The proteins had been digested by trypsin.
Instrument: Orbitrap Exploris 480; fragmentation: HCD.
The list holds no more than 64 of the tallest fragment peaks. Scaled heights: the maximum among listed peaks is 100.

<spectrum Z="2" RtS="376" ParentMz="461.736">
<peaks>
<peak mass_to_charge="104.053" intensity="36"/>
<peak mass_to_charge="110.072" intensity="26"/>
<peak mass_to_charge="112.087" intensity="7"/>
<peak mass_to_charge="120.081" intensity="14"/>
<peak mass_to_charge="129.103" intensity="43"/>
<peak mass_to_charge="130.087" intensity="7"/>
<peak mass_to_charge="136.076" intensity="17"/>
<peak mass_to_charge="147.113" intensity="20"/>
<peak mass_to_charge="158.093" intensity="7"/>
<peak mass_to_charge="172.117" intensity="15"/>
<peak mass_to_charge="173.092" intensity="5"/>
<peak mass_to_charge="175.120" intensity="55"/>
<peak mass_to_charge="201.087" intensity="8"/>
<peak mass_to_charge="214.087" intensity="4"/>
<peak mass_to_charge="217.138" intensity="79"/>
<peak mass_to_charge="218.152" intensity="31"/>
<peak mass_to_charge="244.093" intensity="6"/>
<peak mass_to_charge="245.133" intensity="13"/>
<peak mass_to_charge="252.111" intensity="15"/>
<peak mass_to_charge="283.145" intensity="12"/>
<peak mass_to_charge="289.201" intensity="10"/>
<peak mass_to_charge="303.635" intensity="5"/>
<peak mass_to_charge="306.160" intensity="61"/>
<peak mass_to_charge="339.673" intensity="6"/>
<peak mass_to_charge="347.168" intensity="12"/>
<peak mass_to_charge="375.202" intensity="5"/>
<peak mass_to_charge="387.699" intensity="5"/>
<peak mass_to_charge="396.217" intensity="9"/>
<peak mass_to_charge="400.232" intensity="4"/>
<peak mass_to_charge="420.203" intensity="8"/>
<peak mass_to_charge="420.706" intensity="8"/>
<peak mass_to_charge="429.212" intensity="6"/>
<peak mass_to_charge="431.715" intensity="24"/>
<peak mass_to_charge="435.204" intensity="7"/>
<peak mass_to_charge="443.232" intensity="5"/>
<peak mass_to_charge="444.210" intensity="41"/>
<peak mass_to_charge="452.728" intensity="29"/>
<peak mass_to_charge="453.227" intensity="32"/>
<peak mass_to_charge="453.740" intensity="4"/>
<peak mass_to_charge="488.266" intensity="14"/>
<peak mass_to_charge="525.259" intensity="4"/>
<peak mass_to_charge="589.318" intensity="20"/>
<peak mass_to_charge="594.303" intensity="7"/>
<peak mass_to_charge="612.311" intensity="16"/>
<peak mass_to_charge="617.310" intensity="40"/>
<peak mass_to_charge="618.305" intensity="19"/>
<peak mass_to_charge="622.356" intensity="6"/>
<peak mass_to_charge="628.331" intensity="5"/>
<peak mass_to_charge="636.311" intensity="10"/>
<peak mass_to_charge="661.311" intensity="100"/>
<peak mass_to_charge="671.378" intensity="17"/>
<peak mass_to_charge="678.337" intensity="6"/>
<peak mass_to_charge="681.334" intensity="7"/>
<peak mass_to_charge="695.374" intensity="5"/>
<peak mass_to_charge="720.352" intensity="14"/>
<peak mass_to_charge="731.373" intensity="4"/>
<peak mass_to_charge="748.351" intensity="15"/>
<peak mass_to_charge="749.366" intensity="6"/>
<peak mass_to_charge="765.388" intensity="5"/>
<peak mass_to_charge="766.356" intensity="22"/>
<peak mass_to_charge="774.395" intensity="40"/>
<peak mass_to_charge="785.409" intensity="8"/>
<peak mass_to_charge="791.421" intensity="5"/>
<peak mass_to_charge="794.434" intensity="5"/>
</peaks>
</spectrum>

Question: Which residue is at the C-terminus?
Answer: Arginine (R).

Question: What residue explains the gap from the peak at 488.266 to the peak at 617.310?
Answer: Gap: 129.044 | Match: glutamate (E) | Residue mass: 129.043

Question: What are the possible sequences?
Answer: MISREMR - probable, 95%

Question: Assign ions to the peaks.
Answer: Imm-M = 104.053 | Imm-R-17 = 112.087 | y1-17 = 158.093 | y1 = 175.120 | a2 = 217.138 | b2 = 245.133 | y2 = 306.160 | y5(2+) = 339.673 | y6-17(2+) = 387.699 | y6(2+) = 396.217 | y3 = 435.204 | precursor-18(2+) = 452.728 | precursor-17(2+) = 453.227 | b4 = 488.266 | a5 = 589.318 | b5 = 617.310 | y5-17 = 661.311 | y5 = 678.337 | a6 = 720.352 | b6 = 748.351 | y6-17 = 774.395 | y6 = 791.421

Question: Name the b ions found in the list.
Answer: b2, b4, b5 and b6.

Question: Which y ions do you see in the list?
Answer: y1, y2, y3, y5 and y6.